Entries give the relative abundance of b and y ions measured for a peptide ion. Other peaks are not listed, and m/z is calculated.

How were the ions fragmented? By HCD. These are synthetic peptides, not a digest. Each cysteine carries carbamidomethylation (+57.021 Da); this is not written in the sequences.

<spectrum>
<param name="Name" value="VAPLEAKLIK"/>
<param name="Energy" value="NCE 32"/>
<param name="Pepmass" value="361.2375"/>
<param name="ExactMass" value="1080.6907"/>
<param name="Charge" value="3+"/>
<mz_array>147.113 171.113 187.144 251.192 260.197 268.166 286.710 351.231 373.281 407.773 456.300 501.376 572.413 701.456 814.540 911.592</mz_array>
<intensity_array>1000 911 79 7 459 15 76 25 463 207 693 210 505 977 722 30</intensity_array>
<ion>"y1" "b2" "y3++" "y4++" "y2" "b3" "y5++" "y6++" "y3" "y7++" "y8++" "y4" "y5" "y6" "y7" "y8"</ion>
</spectrum>

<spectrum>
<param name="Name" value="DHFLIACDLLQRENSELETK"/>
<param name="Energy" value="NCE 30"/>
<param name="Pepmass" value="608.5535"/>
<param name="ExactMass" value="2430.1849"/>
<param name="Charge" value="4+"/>
<mz_array>147.113 248.160 253.093 349.187 377.203 400.162 486.716 490.287 513.246 553.278 578.949 617.307 619.330 626.330 673.849 697.367 706.362 730.391 787.905 820.405 857.397 867.920 903.439 972.424 1085.508</mz_array>
<intensity_array>111 273 142 91 40 299 37 88 599 128 64 554 55 522 1000 400 52 436 693 72 50 350 141 271 112</intensity_array>
<ion>"y1" "y2" "b2" "b6++" "y3" "b3" "b8++" "y4" "b4" "y9++" "y14+++" "y10++" "y5" "b5" "y11++" "b6" "y6" "y12++" "y13++" "y7" "b7" "y14++" "y15++" "b8" "b9"</ion>
</spectrum>

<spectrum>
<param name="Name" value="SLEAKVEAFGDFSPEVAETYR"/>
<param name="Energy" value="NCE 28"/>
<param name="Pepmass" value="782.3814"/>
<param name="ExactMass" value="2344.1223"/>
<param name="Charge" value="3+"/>
<mz_array>175.119 201.123 330.166 439.230 482.740 526.256 568.273 574.285 628.366 639.310 647.819 691.335 738.378 757.409 828.446 867.421 964.473 975.515 1051.505 1129.552 1147.563 1294.631 1381.663</mz_array>
<intensity_array>57 51 30 41 875 115 108 64 47 331 32 70 208 69 78 144 1000 92 227 96 241 51 90</intensity_array>
<ion>"y1" "b2" "b3" "y3" "y8++" "y9++" "y4" "b11++" "b6" "y5" "b12++" "b13++" "y6" "b7" "b8" "y7" "y8" "b9" "y9" "y20++" "b11" "b12" "b13"</ion>
</spectrum>

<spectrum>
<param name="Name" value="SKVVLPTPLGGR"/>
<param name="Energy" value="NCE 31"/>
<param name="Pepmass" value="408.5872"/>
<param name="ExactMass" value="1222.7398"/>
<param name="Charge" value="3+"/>
<mz_array>158.105 175.119 216.134 232.140 250.153 289.162 312.708 315.203 363.231 402.246 414.271 499.299 527.355 600.346 624.408 697.399 725.456</mz_array>
<intensity_array>6 78 142 13 402 379 34 87 14 378 151 1000 410 39 23 43 43</intensity_array>
<ion>"b3++" "y1" "b2" "y2" "y5++" "y3" "b6++" "b3" "b7++" "y4" "b4" "y5" "b5" "y6" "b6" "y7" "b7"</ion>
</spectrum>

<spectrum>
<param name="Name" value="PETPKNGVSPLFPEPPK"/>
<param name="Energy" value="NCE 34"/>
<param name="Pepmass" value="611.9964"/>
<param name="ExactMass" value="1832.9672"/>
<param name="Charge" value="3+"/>
<mz_array>147.113 171.113 227.103 244.166 284.160 328.150 334.174 341.218 357.695 362.685 412.219 455.735 462.763 470.261 504.261 506.279 553.298 560.803 567.314 634.338 641.346 667.341 705.393 714.382 724.362 747.385 753.919 795.912 804.443 823.431 827.466 910.463 924.519 1011.551 1110.619 1120.600 1167.641 1267.668 1281.684</mz_array>
<intensity_array>41 12 294 166 45 145 6 1000 14 12 8 15 49 32 42 15 24 16 305 11 3 18 12 195 19 4 19 4 15 37 68 51 146 90 6 23 20 13 13</intensity_array>
<ion>"y1" "y3++" "b2" "y2" "y5++" "b3" "b6++" "y3" "y6++" "b7++" "b8++" "b9++" "y8++" "y4" "b10++" "y9++" "b5" "b11++" "y5" "b12++" "y12++" "b6" "y13++" "y6" "b7" "b14++" "y14++" "b15++" "y15++" "b8" "y7" "b9" "y8" "y9" "y10" "b11" "y11" "b12" "y12"</ion>
</spectrum>